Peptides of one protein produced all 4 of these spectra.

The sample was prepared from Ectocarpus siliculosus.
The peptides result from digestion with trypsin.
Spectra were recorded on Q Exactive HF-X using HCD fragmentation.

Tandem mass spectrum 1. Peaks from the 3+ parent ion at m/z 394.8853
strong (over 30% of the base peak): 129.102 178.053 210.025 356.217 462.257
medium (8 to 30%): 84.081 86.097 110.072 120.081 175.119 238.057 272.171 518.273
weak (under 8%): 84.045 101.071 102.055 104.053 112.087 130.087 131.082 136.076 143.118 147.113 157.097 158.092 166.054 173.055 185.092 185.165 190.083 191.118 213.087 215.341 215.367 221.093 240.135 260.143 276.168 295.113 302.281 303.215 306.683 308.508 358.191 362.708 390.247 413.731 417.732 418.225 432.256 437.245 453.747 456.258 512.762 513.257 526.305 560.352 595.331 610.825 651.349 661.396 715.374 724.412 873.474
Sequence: MKPDVPRSPR
Confidence: 0.99
Ion assignments: 84.08 [imm(K-NH3)]; 104.05 [imm(M)]; 112.09 [imm(R-NH3)]; 158.09 [y1-NH3]; 175.12 [y1]; 260.14 [b2]; 272.17 [y2]; 306.68 [y5++]; 308.51 [y8+++]; 356.22 [y6++]; 413.73 [y7++]; 453.75 [y8-NH3++]; 462.26 [y8++]; 526.31 [y9++]; 595.33 [y5-NH3]
Likely interfering peptide: VLKQVHPDTGISKR, 4+, precursor 395.23. Ions: 303.22 [y2]; 390.25 [y3]; 560.35 [y5]; 661.40 [y6]; 873.47 [y8]

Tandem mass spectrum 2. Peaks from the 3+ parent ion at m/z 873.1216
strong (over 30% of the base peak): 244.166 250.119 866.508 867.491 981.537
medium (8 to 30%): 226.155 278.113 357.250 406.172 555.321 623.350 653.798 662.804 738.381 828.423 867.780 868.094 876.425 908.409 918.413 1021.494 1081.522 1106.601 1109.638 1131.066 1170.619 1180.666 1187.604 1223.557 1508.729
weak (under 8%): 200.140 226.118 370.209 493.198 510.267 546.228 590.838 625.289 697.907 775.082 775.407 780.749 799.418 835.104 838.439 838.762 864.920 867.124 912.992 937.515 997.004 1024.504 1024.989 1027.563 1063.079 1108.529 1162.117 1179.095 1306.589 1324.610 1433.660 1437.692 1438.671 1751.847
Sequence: NYQSATKDISDTLAKDPQANVLPK
Confidence: 0.99
Ion assignments: 200.14 [int. AK]; 226.12 [int. PQ]; 226.16 [y2-H2O]; 244.17 [y2]; 250.12 [a2]; 278.11 [b2]; 357.25 [y3]; 406.17 [b3]; 493.20 [b4]; 510.27 [int. PQANV]; 546.23 [b5-H2O]; 555.32 [y10++]; 590.84 [y11++]; 623.35 [int. PQANVL]; 653.80 [b12-H2O++]; 662.80 [b12++]; 697.91 [y13++]; 780.75 [y22+++]; 835.10 [y23+++]; 866.51 [y8]; 867.12 [parent-H2O+++]; 876.43 [b16++]; 908.41 [b8]; 912.99 [y17++]; 981.54 [y9]; 1021.49 [b9]; 1024.50 [b19++]; 1027.56 [y19++]; 1063.08 [y20++]; 1081.52 [b20++]; 1106.60 [y21++]; 1108.53 [b10]; 1109.64 [y10]; 1131.07 [b21++]; 1162.12 [y22-NH3++]; 1170.62 [y22++]; 1179.10 [b22-NH3++]; 1180.67 [y11]; 1187.60 [b22++]; 1223.56 [b11]; 1306.59 [b12-H2O]; 1324.61 [b12]; 1437.69 [b13]; 1508.73 [b14]; 1751.85 [b16]

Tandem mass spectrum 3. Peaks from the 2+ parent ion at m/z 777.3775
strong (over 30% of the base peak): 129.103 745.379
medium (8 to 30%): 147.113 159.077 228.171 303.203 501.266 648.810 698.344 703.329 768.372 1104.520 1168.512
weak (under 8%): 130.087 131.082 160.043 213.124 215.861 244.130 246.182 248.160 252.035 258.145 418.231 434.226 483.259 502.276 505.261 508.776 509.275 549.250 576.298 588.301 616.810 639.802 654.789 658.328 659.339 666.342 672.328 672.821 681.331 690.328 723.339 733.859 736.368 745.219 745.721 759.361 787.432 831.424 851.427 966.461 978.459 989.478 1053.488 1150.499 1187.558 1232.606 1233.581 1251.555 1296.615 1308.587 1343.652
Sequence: SAVKDSDKM[Oxidation]ASDGVK
Confidence: 0.99
Ion assignments: 129.10 [y1-H2O]; 130.09 [y1-NH3]; 131.08 [a2]; 147.11 [y1]; 159.08 [b2]; 228.17 [y2-H2O]; 244.13 [int. KD]; 246.18 [y2]; 258.15 [b3]; 303.20 [y3]; 418.23 [y4]; 483.26 [b5-H2O]; 501.27 [b5]; 505.26 [y5]; 576.30 [y6]; 588.30 [b6]; 616.81 [y12-CH4SO++]; 639.80 [y12-H2O++]; 648.81 [y12++]; 654.79 [b13++]; 659.34 [y7-CH4SO]; 666.34 [y13-CH4SO++]; 698.34 [y13++]; 703.33 [b7]; 723.34 [y7]; 733.86 [y14++]; 745.38 [parent-CH4SO++]; 768.37 [parent-H2O++]; 787.43 [y8-CH4SO]; 831.42 [b8]; 851.43 [y8]; 966.46 [y9]; 978.46 [b9]; 1053.49 [y10]; 1104.52 [y11-CH4SO]; 1150.50 [y11-H2O]; 1168.51 [y11]; 1187.56 [b12-CH4SO]; 1232.61 [y12-CH4SO]; 1251.56 [b12]; 1296.62 [y12]; 1308.59 [b13]; 1343.65 [b14-CH4SO]

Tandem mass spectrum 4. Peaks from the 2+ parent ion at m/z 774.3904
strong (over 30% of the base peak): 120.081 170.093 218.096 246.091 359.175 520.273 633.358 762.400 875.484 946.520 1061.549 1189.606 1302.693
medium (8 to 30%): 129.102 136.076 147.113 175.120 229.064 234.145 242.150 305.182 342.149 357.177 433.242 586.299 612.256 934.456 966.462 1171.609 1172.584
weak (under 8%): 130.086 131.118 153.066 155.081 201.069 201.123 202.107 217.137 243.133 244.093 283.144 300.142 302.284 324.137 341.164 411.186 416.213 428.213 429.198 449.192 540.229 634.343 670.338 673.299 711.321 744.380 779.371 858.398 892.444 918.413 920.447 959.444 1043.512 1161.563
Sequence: NMLQDALELSQASK
Confidence: 0.99
Ion assignments: 129.10 [y1-H2O]; 130.09 [y1-NH3]; 147.11 [y1]; 201.12 [int. LS]; 218.10 [a2]; 229.06 [b2-NH3]; 234.15 [y2]; 242.15 [int. LQ]; 243.13 [int. LE]; 244.09 [int. QD]; 246.09 [b2]; 305.18 [y3]; 341.16 [b3-H2O]; 342.15 [b3-NH3]; 357.18 [int. LQD]; 359.18 [b3]; 416.21 [y4-NH3]; 428.21 [int. LQDA]; 429.20 [int. DALE]; 433.24 [y4]; 520.27 [y5]; 586.30 [y11-H2O++]; 633.36 [y6]; 673.30 [b6]; 762.40 [y7]; 875.48 [y8]; 946.52 [y9]; 1061.55 [y10]; 1172.58 [y11-NH3]; 1189.61 [y11]; 1302.69 [y12]

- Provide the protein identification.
  Uncharacterized protein (Esi_0176_0063, D8LGT3).

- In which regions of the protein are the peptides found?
  SAVKDSDKMASDGVK (95-109), NYQSATKDISDTLAKDPQANVLPK (117-140), NMLQDALELSQASK (175-188), MKPDVPRSPR (189-198).

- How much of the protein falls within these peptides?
  That is 63 of 221 residues, so 29%.